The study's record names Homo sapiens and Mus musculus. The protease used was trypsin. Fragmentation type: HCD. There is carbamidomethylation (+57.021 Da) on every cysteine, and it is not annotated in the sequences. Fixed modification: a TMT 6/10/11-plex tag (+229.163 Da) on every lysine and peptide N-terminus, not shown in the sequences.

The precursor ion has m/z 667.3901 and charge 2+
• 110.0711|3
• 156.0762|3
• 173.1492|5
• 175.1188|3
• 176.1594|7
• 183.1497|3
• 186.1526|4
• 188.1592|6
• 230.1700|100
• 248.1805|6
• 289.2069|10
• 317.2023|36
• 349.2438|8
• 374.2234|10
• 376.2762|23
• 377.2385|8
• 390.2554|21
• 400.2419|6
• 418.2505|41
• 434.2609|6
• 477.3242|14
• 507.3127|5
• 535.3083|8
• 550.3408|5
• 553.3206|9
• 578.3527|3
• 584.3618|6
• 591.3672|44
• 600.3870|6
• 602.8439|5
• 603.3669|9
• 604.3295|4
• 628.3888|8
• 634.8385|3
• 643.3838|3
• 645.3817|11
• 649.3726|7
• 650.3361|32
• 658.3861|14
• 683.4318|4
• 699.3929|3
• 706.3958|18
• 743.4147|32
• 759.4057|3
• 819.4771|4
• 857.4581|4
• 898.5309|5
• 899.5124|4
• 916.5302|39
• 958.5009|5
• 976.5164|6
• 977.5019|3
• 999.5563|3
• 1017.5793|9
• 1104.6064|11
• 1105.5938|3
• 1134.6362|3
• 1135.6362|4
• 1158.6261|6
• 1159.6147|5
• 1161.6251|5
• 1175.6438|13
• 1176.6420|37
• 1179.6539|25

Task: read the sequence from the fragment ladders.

The precursor has m/z 667.3901 and charge 2+, which gives a neutral mass of 1332.766 Da.

From a start of water plus a proton (19.018), the y ions read from the C-terminal end:
y1 376.2762: +357.2584 = K(+229.16)
y2 477.3242: +101.0480 = T
y3 591.3672: +114.0430 = N
y4 706.3958: +115.0286 = D
y5 819.4771: +113.0813 = L/I
y6 916.5302: +97.0531 = P
y7 1017.5793: +101.0491 = T
What is left from the last y ion to MH+: 316.19 = S with the terminal +229.16

Start at 1.007 (a proton) and follow the b series from the N-terminus:
b1 317.2023: +316.1950 = S with the terminal +229.16
b2 418.2505: +101.0482 = T
b4 628.3888: +210.1383 = maybe L/I + P; order not shown
b5 743.4147: +115.0259 = D
b6 857.4581: +114.0434 = N
b7 958.5009: +101.0428 = T
From the final b ion to the whole peptide (MH+ minus water): 357.26 = K(+229.16)

The peptide matched here is STPIDNTK; its mass is calculated as 1332.765 Da. The mass differences alone cannot distinguish L from I.

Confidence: firm
Labelled peaks:
m/z 230.1700: tag ion
m/z 289.2069: a1
m/z 317.2023: b1
m/z 376.2762: y1
m/z 390.2554: a2
m/z 400.2419: b2-18
m/z 418.2505: b2
m/z 477.3242: y2
m/z 591.3672: y3
m/z 628.3888: b4
m/z 658.3861: precursor-18^2
m/z 706.3958: y4
m/z 743.4147: b5
m/z 819.4771: y5
m/z 857.4581: b6
m/z 899.5124: y6-17
m/z 916.5302: y6
m/z 958.5009: b7
m/z 1017.5793: y7